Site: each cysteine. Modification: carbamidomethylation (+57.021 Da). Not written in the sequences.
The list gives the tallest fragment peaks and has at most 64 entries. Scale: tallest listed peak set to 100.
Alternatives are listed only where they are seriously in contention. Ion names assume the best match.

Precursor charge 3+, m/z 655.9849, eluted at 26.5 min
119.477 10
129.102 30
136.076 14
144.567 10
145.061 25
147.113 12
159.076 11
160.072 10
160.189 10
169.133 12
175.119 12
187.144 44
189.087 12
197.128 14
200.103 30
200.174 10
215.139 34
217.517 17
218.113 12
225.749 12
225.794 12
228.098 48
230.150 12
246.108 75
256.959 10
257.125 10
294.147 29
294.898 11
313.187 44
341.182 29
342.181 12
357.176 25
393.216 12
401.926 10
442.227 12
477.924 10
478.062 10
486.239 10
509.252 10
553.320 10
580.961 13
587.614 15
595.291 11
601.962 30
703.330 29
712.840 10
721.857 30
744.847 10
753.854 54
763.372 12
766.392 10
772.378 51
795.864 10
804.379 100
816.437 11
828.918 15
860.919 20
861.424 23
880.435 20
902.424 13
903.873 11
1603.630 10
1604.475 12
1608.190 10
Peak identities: 129.102 (y1-H2O); 145.061 (b2); 147.113 (y1); 159.076 (int GT); 187.144 (int TL-CO); 189.087 (int TS); 197.128 (int TL-H2O); 215.139 (int TL); 218.113 (a3); 228.098 (b3-H2O); 230.150 (y2-CH4SO); 246.108 (b3); 294.147 (y2); 341.182 (b4-H2O); 393.216 (y3); 442.227 (b5-H2O); 509.252 (y7++); 595.291 (y9++); 703.330 (y11++); 721.857 (y12-CH4SO++); 744.847 (y12-H2O++); 753.854 (y12++); 766.392 (y5); 772.378 (y13-CH4SO++); 795.864 (y13-NH3++); 804.379 (y13++); 816.437 (y6-CH4SO); 828.918 (y14-CH4SO++); 860.919 (y14++); 861.424 (y14++ M+1); 880.435 (y6)
Hits:
1. SGTLTTSETAHNMK[+114.0429]VM[+15.9949]K (confidence 99%)
Modified residues: a diglycine remnant of ubiquitin on K14 and oxidation on M16; Formula: C79H136N24O30S2; Precursor mass error: +1.7 ppm; Cleavages seen: 12 of 16

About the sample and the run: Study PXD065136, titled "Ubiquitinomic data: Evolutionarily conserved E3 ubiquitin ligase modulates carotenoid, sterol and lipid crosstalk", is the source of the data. Source species: Phaffia rhodozyma. Experimental condition: strain: CBS 6938; genotype: wild type; material: cells; time: 12 h culture; extract: K-ε-GG ubiquitin remnant peptide enrichment. The protease here was trypsin. Spectra were recorded on Q Exactive HF-X using HCD fragmentation.